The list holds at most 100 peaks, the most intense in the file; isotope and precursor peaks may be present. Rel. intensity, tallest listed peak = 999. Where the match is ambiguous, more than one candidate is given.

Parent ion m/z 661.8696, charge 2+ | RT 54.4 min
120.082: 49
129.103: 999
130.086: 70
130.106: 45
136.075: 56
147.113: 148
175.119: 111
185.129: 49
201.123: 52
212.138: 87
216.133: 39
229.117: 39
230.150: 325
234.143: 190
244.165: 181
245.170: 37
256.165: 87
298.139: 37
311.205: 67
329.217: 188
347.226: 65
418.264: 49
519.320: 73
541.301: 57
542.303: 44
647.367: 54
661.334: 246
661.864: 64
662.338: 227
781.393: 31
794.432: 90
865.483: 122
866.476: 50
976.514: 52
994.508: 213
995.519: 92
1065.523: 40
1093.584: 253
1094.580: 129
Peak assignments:
120.082: imm. F
129.103: y1-18
130.086: y1-17
130.106: y1-18 M+1
147.113: y1
185.129: int. AI
201.123: int. IS
212.138: b2-18
216.133: y2-18
229.117: int. VE
230.150: b2
234.143: y2
311.205: b3-18
329.217: b3
347.226: y3
418.264: y4
519.320: y5
647.367: y6
661.864: p^2
794.432: y7
865.483: y8
976.514: b9
994.508: y9
995.519: y9 M+1
1093.584: y10
1094.580: y10 M+1
Proposed peptide: TKVEAFQTAISK - confident
Modified residues: none; Calculated mass: 1321.7242 Da; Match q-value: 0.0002; Residues whose order the peaks leave open: T1-K2

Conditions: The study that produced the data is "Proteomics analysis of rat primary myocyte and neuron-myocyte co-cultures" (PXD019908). The sample was prepared from Rattus norvegicus. Sample conditions: material: neonatal cardiomyocyte and sympathetic neuron co-culture cells; treatment: co-culture with sympathetic stellate neurons. Proteolysis was carried out with trypsin. Spectrometer: Q Exactive.